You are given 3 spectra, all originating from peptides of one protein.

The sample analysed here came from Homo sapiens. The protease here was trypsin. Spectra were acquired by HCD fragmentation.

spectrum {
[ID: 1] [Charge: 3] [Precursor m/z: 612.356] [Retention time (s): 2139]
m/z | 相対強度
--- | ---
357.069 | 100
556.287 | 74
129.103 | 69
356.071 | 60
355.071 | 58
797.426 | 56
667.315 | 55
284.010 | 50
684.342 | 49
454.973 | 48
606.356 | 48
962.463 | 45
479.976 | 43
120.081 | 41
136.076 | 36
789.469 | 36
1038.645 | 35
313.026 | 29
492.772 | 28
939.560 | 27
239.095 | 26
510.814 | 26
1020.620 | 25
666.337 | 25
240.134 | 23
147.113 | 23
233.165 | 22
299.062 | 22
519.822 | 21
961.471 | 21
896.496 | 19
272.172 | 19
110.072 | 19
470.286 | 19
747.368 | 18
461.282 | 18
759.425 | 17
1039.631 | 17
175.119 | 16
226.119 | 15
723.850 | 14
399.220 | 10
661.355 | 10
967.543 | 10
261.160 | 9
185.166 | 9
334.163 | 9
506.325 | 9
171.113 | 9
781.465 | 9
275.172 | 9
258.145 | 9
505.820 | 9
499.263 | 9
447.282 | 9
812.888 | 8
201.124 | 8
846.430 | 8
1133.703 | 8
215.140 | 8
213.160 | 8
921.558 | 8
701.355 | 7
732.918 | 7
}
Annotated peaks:
147.113 y1 +K
275.172 y2 +Q
499.263 y4 +SH
556.287 y5 +G
684.342 y6 +Q
797.426 y7 +I
399.220 y7^2
896.496 y8 +V
967.543 y9 +A
732.918 y13^2
789.469 y14^2 +L
258.145 b2 +EK
939.560 b8
470.286 b8^2
1038.645 b9 +V
519.822 b9^2
129.103 y1-H2O
666.337 y6-H2O
667.315 y6-NH3
334.163 y6-NH3^2
240.134 b2-H2O
921.558 b8-H2O
461.282 b8-H2O^2
1020.620 b9-H2O
510.814 b9-H2O^2
1133.703 b10-H2O
606.356 p-H2O^3
171.113 internal AV
185.166 internal VI-CO
213.160 internal VI
110.072 H immonium
Candidate sequences:
1. EKLDRILAVIQGSHQK	very high, 99%

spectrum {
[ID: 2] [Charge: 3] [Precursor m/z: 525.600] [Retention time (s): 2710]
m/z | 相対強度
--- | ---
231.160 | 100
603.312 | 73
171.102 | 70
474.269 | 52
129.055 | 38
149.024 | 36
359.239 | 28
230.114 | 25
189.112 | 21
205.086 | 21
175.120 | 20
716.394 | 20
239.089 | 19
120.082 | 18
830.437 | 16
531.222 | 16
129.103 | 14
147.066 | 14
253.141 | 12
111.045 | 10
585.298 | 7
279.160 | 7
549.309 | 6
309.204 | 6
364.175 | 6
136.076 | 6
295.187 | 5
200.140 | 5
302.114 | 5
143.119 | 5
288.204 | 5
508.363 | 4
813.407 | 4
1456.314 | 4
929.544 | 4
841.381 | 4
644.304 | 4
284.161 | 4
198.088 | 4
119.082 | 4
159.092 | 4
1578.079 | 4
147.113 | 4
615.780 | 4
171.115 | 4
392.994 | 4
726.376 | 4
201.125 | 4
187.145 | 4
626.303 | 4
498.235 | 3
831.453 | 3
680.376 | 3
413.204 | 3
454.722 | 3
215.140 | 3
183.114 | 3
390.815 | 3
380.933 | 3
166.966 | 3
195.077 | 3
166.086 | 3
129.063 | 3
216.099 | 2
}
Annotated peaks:
175.120 y1 +R
288.204 y2 +I
359.239 y3 +A
474.269 y4 +D
603.312 y5 +Q(+0.98)
716.394 y6 +I
830.437 y7 +N
230.114 b2 +TQ
531.222 b4 +WD
644.304 b5 +L
585.298 y5-H2O
813.407 y7-NH3
841.381 b7-H2O
159.092 W immonium
Candidate sequences:
1. TQWDLTNIQ(+0.98)DAIR	very high, 99%

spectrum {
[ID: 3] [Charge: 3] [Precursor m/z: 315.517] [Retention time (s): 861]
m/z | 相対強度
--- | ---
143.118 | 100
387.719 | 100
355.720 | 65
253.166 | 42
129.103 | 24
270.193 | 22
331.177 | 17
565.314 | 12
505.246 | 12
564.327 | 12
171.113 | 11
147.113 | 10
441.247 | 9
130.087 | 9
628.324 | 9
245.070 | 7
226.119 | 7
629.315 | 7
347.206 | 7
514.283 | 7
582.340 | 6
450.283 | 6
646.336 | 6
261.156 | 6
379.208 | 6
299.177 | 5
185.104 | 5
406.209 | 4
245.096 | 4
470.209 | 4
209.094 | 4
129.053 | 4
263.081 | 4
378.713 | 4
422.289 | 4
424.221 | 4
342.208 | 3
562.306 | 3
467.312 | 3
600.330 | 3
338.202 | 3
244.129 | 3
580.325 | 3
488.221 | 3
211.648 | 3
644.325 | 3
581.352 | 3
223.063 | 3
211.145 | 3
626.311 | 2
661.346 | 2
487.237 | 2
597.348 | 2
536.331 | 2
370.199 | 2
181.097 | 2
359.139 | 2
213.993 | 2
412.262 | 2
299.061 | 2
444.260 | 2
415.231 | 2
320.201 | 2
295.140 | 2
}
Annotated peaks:
147.113 y1 +K
261.156 y2 +N
505.246 y4 +PM(+15.99)
661.346 y5 +R
331.177 y5^2
387.719 y6^2 +I
444.260 y7^2 +L
171.113 b2 +GL
129.103 y1-H2O
130.087 y1-NH3
244.129 y2-NH3
441.247 y4-CH4SO
487.237 y4-H2O
488.221 y4-NH3
597.348 y5-CH4SO
644.325 y5-NH3
299.177 y5-CH4SO^2
355.720 y6-CH4SO^2
379.208 y6-NH3^2
412.262 y7-CH4SO^2
422.289 b4-H2O
211.648 b4-H2O^2
143.118 a2
245.096 internal PM(+15.99)
270.193 internal IR
359.139 internal PM(+15.99)N
514.283 internal IRPM(+15.99)
Candidate sequences:
1. GLIRPM(+15.99)NK	very high, 99%

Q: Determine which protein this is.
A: Pseudouridylate synthase TRUB2, mitochondrial (TRUB2, O95900).

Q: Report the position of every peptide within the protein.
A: EKLDRILAVIQGSHQK (159-174), GLIRPMNK (196-203), TQWDLTNIQDAIR (272-284).

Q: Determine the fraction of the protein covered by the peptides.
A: 37 of 331 residues; coverage 11%.